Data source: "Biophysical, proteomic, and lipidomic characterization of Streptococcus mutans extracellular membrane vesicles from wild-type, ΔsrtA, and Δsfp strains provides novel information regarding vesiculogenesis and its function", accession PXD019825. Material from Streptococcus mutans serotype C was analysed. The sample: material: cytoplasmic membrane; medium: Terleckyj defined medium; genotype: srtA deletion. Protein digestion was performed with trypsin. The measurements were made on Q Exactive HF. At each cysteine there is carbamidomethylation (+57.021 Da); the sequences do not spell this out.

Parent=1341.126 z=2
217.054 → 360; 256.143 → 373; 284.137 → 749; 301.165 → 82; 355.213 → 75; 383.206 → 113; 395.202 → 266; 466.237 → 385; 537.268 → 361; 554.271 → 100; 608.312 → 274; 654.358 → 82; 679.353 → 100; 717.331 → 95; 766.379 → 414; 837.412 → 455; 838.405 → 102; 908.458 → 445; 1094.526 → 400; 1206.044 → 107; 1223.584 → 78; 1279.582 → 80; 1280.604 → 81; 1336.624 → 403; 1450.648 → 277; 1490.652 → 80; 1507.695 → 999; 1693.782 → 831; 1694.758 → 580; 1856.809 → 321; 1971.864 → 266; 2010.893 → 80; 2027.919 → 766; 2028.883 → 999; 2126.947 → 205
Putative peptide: SLAPWVGNYWGNGGQWAASAAAAGYR
How sure: probable
PTMs: none
Chemical formula: C123H169N35O34
Theoretical neutral mass: 2680.2571 Da
Bonds covered: 16 of 25
Order not fixed by the main ion series: S1-W5, G7-N8, G13-Q15, G24-R26
What each peak is: internal PW-CO = 256.143; internal PW = 284.137; internal PWV = 383.206; y(3) = 395.202; y(4) = 466.237; y(5) = 537.268; internal PWVGN = 554.271; y(6) = 608.312; b(6) = 654.358; y(7) = 679.353; y(15)-NH3++ = 717.331; y(8) = 766.379; y(9) = 837.412; y(17)-H2O++ = 838.405; y(10) = 908.458; y(11) = 1094.526; y(14) = 1336.624; y(15) = 1450.648; y(16)-NH3 = 1490.652; y(16) = 1507.695; y(17) = 1693.782; y(18) = 1856.809; y(20)-NH3 = 2010.893; y(20) = 2027.919; y(21) = 2126.947